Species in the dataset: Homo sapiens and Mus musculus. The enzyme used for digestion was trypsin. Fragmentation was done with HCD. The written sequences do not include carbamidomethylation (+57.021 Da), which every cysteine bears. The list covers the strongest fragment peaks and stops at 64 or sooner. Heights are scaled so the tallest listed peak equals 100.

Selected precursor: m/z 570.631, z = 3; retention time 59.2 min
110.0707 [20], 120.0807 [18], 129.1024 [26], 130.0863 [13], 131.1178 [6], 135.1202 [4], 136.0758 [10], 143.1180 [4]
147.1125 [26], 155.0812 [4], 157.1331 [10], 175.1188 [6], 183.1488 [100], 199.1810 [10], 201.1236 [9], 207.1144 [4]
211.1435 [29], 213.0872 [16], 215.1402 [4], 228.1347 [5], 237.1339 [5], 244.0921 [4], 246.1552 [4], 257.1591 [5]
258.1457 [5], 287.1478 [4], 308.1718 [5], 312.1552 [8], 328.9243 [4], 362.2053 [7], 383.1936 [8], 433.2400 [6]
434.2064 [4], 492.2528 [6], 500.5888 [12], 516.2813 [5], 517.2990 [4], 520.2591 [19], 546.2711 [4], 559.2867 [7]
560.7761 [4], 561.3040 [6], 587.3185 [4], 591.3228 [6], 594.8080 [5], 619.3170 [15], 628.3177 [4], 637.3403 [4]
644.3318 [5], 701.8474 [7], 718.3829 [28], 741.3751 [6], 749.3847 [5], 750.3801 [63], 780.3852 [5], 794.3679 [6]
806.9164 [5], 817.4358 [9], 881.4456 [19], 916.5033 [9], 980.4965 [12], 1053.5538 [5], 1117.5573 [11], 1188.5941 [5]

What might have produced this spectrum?
PLPDVAHVTM[+15.9949]LSASQK, probability 99%

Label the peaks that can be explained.
110.0707 imm(H)
129.1024 y1-H2O
130.0863 y1-NH3
147.1125 y1
183.1488 a2
201.1236 internal-VT
211.1435 b2
213.0872 internal-PD
237.1339 internal-HV
257.1591 y2-H2O
258.1457 y2-NH3
308.1718 y6-H2O^2+
312.1552 internal-PDV
362.2053 y3
383.1936 internal-PDVA
433.2400 y4
500.5888 y14^3+
559.2867 y10^2+
594.8080 y11^2+
619.3170 internal-PDVAHV
644.3318 y12^2+
701.8474 y13^2+
718.3829 y14-CH4SO^2+
741.3751 y14-H2O^2+
750.3801 y14^2+
780.3852 y7
806.9164 y15^2+
817.4358 y8-CH4SO
881.4456 y8
916.5033 y9-CH4SO
980.4965 y9
1117.5573 y10
1188.5941 y11